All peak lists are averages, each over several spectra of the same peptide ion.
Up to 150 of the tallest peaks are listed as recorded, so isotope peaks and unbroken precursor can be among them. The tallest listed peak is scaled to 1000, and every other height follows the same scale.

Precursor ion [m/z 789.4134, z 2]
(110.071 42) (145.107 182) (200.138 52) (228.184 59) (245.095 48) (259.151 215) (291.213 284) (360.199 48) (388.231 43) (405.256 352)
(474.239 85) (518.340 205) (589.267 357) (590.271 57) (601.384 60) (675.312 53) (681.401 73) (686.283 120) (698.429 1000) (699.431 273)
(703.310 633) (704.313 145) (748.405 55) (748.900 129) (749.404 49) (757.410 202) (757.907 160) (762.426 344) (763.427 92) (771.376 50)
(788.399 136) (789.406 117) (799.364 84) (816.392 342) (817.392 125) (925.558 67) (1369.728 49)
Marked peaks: tag ion (145.107), internal PM[+15.9949] (245.095), b1 (259.151), y1 (291.213), b2 (360.199), y2-NH3 (388.231), y2 (405.256), b3 (474.239), y3 (518.340), b4 (589.267), b4 iso1 (590.271), y4-CH4SO (601.384), a5 (675.312), b5-NH3 (686.283), y5-CH4SO (698.429), y5-CH4SO iso1 (699.431), b5 (703.310), b5 iso1 (704.313), p-CH4SO^2 (757.410), p-CH4SO^2 iso1 (757.907), y5 (762.426), y5 iso1 (763.427), a6 (788.399), p^2 (789.406), b6-NH3 (799.364), b6 (816.392), b6 iso1 (817.392), y7-CH4SO (925.558)
Leading candidate: [+144.1021]-NTNDNIPM[+15.9949]INK[+144.1021] [99%]
Molecular formula: C60[13C]6H112N18[15N]2O22S
Theoretical neutral mass: 1576.8123 Da
Share of listed intensity explained: 91%
Bond coverage: 9 of 10
Order not fixed by the main ion series: P7-M8

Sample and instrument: The sample comes from Plasmodium falciparum. Peptide fragmentation: HCD.